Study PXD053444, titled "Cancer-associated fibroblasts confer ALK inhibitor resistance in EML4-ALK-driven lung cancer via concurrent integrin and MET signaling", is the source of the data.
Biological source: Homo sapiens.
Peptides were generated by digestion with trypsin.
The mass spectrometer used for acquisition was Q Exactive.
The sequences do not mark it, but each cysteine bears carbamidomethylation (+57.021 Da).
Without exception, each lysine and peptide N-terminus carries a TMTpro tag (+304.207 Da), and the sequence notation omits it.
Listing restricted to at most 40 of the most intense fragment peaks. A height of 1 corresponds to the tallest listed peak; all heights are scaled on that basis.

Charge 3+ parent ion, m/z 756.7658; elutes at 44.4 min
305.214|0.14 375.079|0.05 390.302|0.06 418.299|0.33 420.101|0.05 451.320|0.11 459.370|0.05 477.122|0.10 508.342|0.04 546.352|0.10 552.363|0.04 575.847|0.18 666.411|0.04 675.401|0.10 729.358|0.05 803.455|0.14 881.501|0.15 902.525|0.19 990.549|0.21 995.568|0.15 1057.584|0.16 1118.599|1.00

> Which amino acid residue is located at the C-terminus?
That is lysine (K).

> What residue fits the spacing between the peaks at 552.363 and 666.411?
The spacing comes out at 114.048. That corresponds to asparagine (N), residue mass 114.043.

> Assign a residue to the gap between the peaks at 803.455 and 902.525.
A difference of 99.070 is observed; it matches valine (V), residue mass 99.068.

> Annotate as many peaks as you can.
451.320	y1+
552.363	y2+
666.411	y3+
881.501	y5+
575.847	y7++
418.299	b1+
546.352	b2+
675.401	b3+
803.455	b4+
902.525	b5+
1118.599	b7+
390.302	a1+
305.214	intact tag

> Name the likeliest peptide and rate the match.
LQEQVTDLRSQNTK - confident

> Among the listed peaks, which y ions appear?
y1, y2, y3, y5 and y7.